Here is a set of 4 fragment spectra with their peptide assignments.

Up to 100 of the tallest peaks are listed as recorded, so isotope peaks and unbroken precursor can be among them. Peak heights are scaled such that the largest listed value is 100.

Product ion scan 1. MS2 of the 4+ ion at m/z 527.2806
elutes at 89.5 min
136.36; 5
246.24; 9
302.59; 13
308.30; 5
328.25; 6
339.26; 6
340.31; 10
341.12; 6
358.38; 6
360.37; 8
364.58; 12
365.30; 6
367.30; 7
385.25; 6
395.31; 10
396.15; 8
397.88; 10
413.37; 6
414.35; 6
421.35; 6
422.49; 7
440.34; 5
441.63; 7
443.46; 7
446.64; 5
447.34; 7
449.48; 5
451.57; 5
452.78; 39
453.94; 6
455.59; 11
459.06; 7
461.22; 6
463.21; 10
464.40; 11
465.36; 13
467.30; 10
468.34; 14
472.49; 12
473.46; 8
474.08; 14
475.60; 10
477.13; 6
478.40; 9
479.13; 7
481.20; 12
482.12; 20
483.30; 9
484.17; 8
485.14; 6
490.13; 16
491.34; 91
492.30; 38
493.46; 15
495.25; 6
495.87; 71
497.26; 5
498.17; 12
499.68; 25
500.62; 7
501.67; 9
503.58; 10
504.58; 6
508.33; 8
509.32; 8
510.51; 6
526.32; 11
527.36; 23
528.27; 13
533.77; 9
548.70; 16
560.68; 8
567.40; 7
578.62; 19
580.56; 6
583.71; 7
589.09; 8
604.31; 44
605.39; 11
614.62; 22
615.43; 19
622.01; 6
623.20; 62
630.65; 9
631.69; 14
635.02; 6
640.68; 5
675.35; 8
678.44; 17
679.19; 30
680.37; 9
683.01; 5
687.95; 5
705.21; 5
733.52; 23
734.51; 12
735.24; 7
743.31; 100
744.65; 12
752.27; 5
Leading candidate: EDLARLLRDYQELMNVK
Confidence in the match: high, 95%
Identified fragments: [(246.24, "y(2)"), (360.37, "y(3)"), (491.34, "y(4)"), (492.30, "y(4) 13C"), (604.31, "y(5)"), (605.39, "y(5) 13C"), (623.20, "b(10)++"), (733.52, "y(6)"), (734.51, "y(6) 13C")]

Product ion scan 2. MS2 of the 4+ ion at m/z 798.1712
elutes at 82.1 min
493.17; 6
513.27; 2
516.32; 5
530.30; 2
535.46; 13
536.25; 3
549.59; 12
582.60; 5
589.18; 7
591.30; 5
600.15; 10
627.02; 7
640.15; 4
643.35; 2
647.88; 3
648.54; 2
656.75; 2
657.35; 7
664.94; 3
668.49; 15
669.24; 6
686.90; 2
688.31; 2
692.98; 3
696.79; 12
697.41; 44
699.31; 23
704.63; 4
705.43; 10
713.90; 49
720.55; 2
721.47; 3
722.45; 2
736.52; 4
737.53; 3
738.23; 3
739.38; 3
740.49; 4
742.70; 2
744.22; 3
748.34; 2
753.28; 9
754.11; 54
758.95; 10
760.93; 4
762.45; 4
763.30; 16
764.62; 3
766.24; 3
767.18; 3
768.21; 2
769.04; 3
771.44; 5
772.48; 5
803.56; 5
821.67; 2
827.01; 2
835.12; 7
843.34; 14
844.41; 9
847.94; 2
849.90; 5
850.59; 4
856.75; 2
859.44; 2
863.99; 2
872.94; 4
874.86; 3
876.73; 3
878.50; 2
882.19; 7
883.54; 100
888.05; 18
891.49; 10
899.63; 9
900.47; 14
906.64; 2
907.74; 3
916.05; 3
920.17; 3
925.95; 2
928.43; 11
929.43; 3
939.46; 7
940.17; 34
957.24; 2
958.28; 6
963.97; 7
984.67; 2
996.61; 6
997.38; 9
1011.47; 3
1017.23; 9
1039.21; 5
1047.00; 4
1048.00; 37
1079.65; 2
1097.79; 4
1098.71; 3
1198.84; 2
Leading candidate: AAC[+57.0215]NLLQRGITNLC[+57.0215]VIGGDGSLTGANLFRK
Confidence in the match: very high, 99%
Identified fragments: [(530.30, "b(5)"), (549.59, "b(10)++"), (600.15, "b(11)++"), (643.35, "b(6)"), (668.49, "y(13)++"), (696.79, "y(14)++"), (753.28, "b(7)-H2O or y(15)++"), (771.44, "b(7)"), (843.34, "b(15)++"), (899.63, "b(16)++"), (928.43, "b(17)++")]

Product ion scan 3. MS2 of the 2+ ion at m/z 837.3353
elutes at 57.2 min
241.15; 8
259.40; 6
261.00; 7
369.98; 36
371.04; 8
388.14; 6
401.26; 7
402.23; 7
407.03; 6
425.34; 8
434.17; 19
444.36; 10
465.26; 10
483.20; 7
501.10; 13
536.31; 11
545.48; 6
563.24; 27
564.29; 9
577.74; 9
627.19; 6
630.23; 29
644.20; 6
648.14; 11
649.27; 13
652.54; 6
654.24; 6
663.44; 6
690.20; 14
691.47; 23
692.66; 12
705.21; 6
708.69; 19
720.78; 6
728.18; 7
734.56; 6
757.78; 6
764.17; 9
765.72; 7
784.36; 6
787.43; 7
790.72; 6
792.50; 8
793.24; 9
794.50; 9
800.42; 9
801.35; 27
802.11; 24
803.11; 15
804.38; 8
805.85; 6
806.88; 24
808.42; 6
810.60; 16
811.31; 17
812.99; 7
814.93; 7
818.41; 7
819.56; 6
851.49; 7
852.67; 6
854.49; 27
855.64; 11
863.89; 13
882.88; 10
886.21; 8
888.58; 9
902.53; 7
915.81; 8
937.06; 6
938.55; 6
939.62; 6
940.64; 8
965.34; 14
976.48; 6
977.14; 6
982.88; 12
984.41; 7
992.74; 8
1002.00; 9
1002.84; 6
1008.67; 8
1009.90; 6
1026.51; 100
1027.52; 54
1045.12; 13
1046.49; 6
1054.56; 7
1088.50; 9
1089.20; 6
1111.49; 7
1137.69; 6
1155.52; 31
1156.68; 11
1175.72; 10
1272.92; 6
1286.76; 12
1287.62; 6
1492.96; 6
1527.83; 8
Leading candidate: EEEMEGDYQETWK
Confidence in the match: very high, 99%
Identified fragments: [(241.15, "b(2)-H2O"), (369.98, "b(3)-H2O"), (371.04, "b(3)-H2O 13C"), (388.14, "b(3)"), (434.17, "y(3)"), (501.10, "b(4)-H2O"), (563.24, "y(4)"), (564.29, "y(4) 13C"), (630.23, "b(5)-H2O"), (648.14, "b(5)"), (691.47, "y(5)"), (692.66, "y(5) 13C"), (705.21, "b(6)"), (854.49, "y(6)"), (855.64, "y(6) 13C"), (965.34, "b(8)-H2O"), (1026.51, "y(8)"), (1027.52, "y(8) 13C"), (1111.49, "b(9)"), (1155.52, "y(9)"), (1156.68, "y(9) 13C"), (1286.76, "y(10)"), (1287.62, "y(10) 13C")]

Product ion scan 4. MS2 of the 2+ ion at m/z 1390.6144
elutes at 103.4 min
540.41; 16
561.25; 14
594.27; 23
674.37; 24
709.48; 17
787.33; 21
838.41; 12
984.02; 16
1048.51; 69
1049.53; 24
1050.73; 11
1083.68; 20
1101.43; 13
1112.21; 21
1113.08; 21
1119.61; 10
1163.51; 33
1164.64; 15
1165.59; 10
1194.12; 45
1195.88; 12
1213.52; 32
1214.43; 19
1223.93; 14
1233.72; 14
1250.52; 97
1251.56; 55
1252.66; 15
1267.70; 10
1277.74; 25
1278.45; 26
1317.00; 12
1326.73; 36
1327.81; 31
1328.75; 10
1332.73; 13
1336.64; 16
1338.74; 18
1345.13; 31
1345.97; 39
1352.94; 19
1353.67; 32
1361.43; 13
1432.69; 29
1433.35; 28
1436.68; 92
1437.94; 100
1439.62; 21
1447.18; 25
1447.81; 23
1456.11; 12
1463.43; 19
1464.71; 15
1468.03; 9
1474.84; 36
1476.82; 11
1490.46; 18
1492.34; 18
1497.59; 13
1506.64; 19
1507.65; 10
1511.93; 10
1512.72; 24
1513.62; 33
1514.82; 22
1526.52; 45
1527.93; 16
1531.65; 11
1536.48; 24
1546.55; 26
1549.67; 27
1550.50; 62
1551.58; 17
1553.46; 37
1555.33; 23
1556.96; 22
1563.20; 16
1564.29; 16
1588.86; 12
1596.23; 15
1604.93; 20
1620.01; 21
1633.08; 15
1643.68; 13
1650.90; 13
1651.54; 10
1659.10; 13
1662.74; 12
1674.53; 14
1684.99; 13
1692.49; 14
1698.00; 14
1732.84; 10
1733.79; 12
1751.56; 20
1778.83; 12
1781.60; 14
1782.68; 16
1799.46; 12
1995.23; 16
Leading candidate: EPPAYGPMC[+57.0215]DILWSDPLEDFGNEK
Confidence in the match: very high, 99%
Identified fragments: [(594.27, "y(5)"), (838.41, "y(7)"), (1048.51, "y(9)"), (1049.53, "y(9) 13C"), (1083.68, "y(18)++"), (1112.21, "y(19)++"), (1163.51, "y(10)"), (1164.64, "y(10) 13C"), (1213.52, "b(11)-H2O"), (1214.43, "b(11)-H2O 13C"), (1250.52, "y(11)"), (1251.56, "y(11) 13C"), (1277.74, "y(22)++"), (1436.68, "y(12)"), (1512.72, "b(13)-H2O"), (1549.67, "y(13)"), (1662.74, "y(14)"), (1732.84, "b(15)"), (1733.79, "b(15) 13C")]

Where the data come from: Origin (species): Homo sapiens. The peptides come from proteins digested with trypsin. Fragment spectra were generated by CID and measured on LTQ Orbitrap Elite. Expect fragment mass errors of up to 0.5 m/z.